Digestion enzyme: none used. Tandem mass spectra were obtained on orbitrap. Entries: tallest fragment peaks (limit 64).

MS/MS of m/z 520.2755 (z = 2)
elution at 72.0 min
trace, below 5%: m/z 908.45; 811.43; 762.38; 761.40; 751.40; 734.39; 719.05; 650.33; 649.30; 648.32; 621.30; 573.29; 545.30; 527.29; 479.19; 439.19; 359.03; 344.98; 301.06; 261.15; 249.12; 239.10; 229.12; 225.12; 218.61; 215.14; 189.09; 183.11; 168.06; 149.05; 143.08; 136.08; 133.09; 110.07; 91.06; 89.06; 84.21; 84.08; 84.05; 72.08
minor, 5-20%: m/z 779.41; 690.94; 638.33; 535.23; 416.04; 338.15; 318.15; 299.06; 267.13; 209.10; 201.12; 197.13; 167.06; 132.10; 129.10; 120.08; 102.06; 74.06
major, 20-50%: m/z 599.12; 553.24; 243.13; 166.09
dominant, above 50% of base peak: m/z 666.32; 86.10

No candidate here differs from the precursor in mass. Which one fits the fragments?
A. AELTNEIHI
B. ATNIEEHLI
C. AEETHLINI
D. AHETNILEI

Answer: D (AHETNILEI). Series b and y, matched ions: 2 for A, 2 for B, 2 for C and 9 for D.

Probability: 99%
Assigned peaks: y1 = 132.10 | y2 = 261.15 | b2 = 209.10 | b3 = 338.15 | b4 = 439.19 | b5 = 553.24 | b6 = 666.32 | b7 = 779.41 | b8 = 908.45 | y2-H2O = 243.13 | b5-H2O = 535.23 | b6-H2O = 648.32 | b6-NH3 = 649.30 | b7-H2O = 761.40 | b7-NH3 = 762.38 | a6 = 638.33 | imm. T = 74.06 | imm. E-H2O = 84.05 | imm. L/I = 86.10 | imm. E = 102.06 | imm. H = 110.07